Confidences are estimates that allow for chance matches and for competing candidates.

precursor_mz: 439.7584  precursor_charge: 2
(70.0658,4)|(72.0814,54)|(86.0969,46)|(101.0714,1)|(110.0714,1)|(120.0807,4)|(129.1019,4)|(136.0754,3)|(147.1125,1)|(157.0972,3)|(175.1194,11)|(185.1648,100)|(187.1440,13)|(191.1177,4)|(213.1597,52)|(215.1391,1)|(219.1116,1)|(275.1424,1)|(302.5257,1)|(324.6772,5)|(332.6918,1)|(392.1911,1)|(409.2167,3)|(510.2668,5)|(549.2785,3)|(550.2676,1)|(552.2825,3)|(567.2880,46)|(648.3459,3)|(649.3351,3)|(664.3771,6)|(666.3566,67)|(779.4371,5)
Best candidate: VLVGTYAR
How sure: 95%
Modified residues: none; Elemental formula: C40H67N11O11; Theoretical neutral mass: 877.5022 Da; Precursor neutral mass: 877.502 Da; Residues whose order the peaks leave open: Y6-A7
Peak annotations:
y1 175.1194
y3 409.2167
y4 510.2668
y5 567.2880
y6 666.3566
y7 779.4371
b2 213.1597
y3-NH3 392.1911
y5-H2O 549.2785
y5-H2O++ 275.1424
y6-H2O 648.3459
y6-NH3 649.3351
y6-H2O++ 324.6772
a2 185.1648
internal VG-CO 129.1019
internal VG 157.0972
immonium V 72.0814
immonium L/I 86.0969
immonium Y 136.0754

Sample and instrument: The digest was prepared with trypsin. MS/MS acquired on Q Exactive HF.